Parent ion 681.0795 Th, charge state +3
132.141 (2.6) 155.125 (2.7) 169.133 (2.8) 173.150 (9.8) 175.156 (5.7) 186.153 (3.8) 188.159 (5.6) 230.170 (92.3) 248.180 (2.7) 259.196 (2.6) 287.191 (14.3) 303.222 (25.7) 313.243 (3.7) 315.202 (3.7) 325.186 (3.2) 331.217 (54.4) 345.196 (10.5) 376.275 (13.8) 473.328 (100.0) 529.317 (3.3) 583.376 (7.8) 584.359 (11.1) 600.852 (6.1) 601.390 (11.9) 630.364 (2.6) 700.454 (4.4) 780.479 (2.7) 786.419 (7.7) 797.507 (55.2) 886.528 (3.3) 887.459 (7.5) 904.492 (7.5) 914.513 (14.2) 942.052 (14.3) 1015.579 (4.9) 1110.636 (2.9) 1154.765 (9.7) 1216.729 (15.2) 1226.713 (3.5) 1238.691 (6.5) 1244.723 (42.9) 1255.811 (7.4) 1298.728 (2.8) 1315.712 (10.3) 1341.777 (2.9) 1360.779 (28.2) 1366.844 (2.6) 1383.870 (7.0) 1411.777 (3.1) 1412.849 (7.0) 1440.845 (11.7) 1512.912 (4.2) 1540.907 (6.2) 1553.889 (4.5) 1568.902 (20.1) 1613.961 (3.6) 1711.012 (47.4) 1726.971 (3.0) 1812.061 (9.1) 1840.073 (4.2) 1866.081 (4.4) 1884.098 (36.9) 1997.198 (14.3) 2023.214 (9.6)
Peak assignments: 230.170 tag ion | 303.222 a1 | 325.186 internal-PVQ | 331.217 b1 | 376.275 y1 | 473.328 y2 | 529.317 b3 | 583.376 y3-H2O | 584.359 y3-NH3 | 601.390 y3 | 700.454 y4 | 780.479 y5-NH3 | 786.419 b5 | 797.507 y5 | 887.459 b6 | 914.513 internal-PTEQTK[TMT6plex] | 1154.765 y6 | 1216.729 a7 | 1226.713 b7-H2O | 1244.723 b7 | 1255.811 y7 | 1341.777 b8 | 1366.844 y8-NH3 | 1383.870 y8 | 1412.849 a9 | 1440.845 b9 | 1512.912 y9 | 1540.907 a10 | 1568.902 b10 | 1613.961 y10 | 1711.012 y11
Best match: [TMT6plex]-TPTEQTK[TMT6plex]PVQPK[TMT6plex] 99%
Chemical formula: C83[13C]12H160N19[15N]3O26
Calculated mass: 2040.2188 Da
Precursor mass error: -1.0 ppm
Intensity explained: 71%
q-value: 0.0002
Order taken from the database: none

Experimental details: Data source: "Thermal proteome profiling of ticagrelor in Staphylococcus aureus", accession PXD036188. This sample is of Staphylococcus aureus origin. Proteolysis was carried out with trypsin. Instrument used: Q Exactive.